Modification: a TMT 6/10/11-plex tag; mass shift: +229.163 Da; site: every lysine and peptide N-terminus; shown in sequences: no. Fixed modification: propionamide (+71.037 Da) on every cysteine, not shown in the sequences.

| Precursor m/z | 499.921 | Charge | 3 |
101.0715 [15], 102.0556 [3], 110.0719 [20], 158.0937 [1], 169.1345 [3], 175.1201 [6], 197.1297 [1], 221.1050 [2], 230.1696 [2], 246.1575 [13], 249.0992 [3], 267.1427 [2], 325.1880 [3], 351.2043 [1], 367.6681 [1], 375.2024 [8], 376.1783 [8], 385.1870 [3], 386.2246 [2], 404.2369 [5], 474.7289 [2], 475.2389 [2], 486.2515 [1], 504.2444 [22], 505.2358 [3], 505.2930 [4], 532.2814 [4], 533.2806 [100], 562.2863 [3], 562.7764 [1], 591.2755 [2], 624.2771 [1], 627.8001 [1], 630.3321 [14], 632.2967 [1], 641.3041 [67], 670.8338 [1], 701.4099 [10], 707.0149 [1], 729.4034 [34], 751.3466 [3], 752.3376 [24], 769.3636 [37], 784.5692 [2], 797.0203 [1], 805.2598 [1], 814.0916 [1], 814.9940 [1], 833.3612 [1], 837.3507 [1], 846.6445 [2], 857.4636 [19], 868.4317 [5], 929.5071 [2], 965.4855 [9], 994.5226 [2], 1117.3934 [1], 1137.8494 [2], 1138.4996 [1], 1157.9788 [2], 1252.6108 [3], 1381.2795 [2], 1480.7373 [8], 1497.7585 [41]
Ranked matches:
#1 SSEPVQHEENI | 90%
PTMs: only the fixed ones
Theoretical neutral mass: 1496.7310 Da
Intensity explained: 54%
Backbone bonds with an ion: 9 of 10
Taxon: Mus musculus
Peptide ends: one end was not made by the enzyme
Order not shown by the fragments: N10-I11
What each peak is:
m/z 101.0715: imm Q
m/z 102.0556: imm E
m/z 110.0719: imm H
m/z 169.1345: int(PV-CO)
m/z 197.1297: int(PV)
m/z 230.1696: whole tag
m/z 325.1880: int(PVQ)
m/z 376.1783: y6-H2O++
m/z 386.2246: b2-H2O
m/z 404.2369: b2
m/z 474.7289: y8-NH3++
m/z 533.2806: b3
m/z 562.2863: b8++
m/z 591.2755: y10++
m/z 630.3321: b4
m/z 701.4099: a5
m/z 729.4034: b5
m/z 751.3466: y6-H2O
m/z 857.4636: b6
m/z 994.5226: b7
m/z 1252.6108: b9
m/z 1497.7585: parent

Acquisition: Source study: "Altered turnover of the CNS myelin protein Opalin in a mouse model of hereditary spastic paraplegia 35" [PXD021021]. The origin of the sample is Mus musculus. Myelin purified from brain by sucrose gradient; acetone precipitation, DTT reduction, acrylamide alkylation, trypsin digestion, TMTsixplex labelling, OFFGEL fractionation (12 fractions), StageTip desalting; Easy-nLC C18 60 min gradient, Orbitrap Velos HCD top10. Sample details: material: brain myelin; mixed conditions: wild type and FA2H knockout at 6, 13 and 17 months. Digestion enzyme: trypsin. The data come from LTQ Orbitrap Velos. Note that fragments of known charge are reported as if singly charged.